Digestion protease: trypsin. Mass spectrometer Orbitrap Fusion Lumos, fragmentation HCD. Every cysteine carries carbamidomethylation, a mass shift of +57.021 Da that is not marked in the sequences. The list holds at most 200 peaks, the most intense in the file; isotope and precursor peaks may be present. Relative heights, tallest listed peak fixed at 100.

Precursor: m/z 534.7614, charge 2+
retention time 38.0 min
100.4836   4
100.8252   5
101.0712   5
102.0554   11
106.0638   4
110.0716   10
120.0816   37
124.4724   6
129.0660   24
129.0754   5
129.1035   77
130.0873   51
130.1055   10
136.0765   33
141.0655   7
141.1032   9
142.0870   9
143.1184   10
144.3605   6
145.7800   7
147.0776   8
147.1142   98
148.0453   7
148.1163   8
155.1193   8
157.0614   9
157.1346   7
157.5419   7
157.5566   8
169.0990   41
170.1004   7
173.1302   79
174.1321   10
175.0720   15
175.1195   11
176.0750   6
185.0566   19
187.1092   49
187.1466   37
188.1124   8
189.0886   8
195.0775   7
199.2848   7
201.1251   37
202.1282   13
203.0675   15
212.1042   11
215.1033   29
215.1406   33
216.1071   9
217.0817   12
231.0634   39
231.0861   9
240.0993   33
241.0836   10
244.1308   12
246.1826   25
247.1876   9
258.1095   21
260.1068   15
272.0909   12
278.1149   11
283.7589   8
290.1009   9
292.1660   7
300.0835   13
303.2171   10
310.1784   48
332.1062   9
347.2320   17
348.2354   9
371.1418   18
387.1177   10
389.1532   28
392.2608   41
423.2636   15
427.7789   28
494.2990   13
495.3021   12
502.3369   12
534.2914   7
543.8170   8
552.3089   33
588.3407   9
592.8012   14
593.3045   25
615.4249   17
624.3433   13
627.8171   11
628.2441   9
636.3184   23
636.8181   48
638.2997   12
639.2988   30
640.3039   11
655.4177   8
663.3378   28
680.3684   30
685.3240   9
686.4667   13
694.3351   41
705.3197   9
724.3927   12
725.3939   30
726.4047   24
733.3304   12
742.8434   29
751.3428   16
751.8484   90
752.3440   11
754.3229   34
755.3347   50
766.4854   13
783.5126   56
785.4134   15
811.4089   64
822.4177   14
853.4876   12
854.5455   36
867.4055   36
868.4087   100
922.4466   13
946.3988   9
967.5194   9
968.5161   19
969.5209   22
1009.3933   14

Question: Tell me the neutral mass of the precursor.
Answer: The value is 1067.508 Da, the product of (m/z − 1.00728) and 2.

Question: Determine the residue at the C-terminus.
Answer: The residue is lysine (K).

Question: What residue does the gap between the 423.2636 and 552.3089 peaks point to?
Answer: Gap 129.0453: glutamate (E), residue mass 129.0426.

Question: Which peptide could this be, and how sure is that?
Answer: EQMQEIYK 99%

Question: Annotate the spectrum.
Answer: y1 = 147.1142; y2 = 310.1784; y3 = 423.2636; y4 = 552.3089; y5 = 680.3684; y6 = 811.4089; b2 = 258.1095; b3 = 389.1532; y1-H2O = 129.1035; y1-NH3 = 130.0873; y2-H2O = 292.1660; y5-NH3 = 663.3378; y7-NH3 = 922.4466; b2-H2O = 240.0993; b2-NH3 = 241.0836; b3-H2O = 371.1418; b5-H2O = 628.2441; a1 = 102.0554; immonium Q = 101.0712; immonium Y = 136.0765; y1-H2O iso1 = 130.1055; y1 iso1 = 148.1163
Likely co-fragmented peptide: VDDSSEDKTEFTVK, 3+, precursor 533.92. Ions: b2 = 215.1033; y2 = 246.1826; y3 = 347.2320; y4 = 494.2990; y6 = 724.3927; y8 = 967.5194